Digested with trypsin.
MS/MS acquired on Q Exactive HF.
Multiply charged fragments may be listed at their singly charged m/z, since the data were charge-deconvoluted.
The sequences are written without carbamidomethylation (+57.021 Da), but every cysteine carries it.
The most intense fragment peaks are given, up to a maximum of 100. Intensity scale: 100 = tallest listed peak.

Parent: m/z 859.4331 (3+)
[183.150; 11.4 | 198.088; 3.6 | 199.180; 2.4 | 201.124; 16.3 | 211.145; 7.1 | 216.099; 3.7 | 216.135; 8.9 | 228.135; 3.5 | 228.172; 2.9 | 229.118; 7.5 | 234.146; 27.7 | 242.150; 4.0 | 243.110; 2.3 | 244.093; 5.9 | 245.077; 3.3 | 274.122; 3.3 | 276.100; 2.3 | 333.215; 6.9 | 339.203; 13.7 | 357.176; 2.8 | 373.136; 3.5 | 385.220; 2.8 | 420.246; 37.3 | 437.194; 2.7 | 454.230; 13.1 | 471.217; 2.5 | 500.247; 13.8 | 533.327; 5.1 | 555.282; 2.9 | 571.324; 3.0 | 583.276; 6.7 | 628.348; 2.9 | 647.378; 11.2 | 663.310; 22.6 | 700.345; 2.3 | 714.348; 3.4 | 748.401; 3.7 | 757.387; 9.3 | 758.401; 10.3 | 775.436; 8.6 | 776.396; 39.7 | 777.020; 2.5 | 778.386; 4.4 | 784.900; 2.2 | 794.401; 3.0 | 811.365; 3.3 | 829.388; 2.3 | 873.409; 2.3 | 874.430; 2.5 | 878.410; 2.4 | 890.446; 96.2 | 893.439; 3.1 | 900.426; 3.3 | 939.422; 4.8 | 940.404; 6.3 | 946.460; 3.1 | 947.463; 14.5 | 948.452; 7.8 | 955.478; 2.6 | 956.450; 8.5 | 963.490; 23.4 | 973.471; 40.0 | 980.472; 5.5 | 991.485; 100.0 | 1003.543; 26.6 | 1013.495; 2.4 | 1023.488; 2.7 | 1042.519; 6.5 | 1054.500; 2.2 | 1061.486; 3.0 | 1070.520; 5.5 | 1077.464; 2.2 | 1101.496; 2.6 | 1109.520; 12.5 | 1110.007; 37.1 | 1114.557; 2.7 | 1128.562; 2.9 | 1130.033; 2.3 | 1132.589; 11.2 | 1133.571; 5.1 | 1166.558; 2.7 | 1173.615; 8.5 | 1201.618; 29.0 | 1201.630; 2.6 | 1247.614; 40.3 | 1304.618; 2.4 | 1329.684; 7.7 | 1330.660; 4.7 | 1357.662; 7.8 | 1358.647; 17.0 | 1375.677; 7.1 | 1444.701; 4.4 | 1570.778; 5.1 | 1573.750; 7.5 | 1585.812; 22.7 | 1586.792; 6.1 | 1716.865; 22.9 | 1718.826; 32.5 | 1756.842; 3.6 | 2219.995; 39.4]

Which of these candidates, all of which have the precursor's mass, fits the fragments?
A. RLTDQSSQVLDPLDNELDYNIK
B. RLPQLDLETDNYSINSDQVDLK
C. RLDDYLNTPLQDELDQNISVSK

C
Matched b and y ion counts: 1 for A, 0 for B and 21 for C.

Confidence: confident, 99%
Annotation: 183.15 is internal PL-28 | 198.09 is internal NT-18 | 201.12 is internal IS | 211.15 is internal PL | 216.10 is internal NT | 216.14 is y2-18 | 228.14 is internal LN | 229.12 is internal LD | 234.15 is y2 | 242.15 is internal LQ | 243.11 is internal QN | 244.09 is internal QD | 245.08 is internal DE | 333.22 is y3 | 339.20 is internal PLQ | 357.18 is internal LQD | 373.14 is internal QDE | 385.22 is b3 | 420.25 is y4 | 454.23 is internal PLQD | 500.25 is b4 | 533.33 is y5 | 583.28 is internal PLQDE | 647.38 is y6 | 663.31 is b5 | 714.35 is b12-17^2+ | 748.40 is a6 | 758.40 is y7-17 | 775.44 is y7 | 776.40 is b6 | 784.90 is y14-17^2+ | 873.41 is b7-17 | 890.45 is b7 | 956.45 is b16-18^2+ | 963.49 is a8 | 973.47 is b8-18 | 991.49 is b8 | 1003.54 is y9 | 1070.52 is b9-18 | 1132.59 is y10 | 1201.62 is b10 | 1247.61 is y11 | 1329.68 is b11 | 1357.66 is y12-18 | 1358.65 is y12-17 | 1375.68 is y12 | 1444.70 is b12 | 1573.75 is b13 | 1585.81 is y14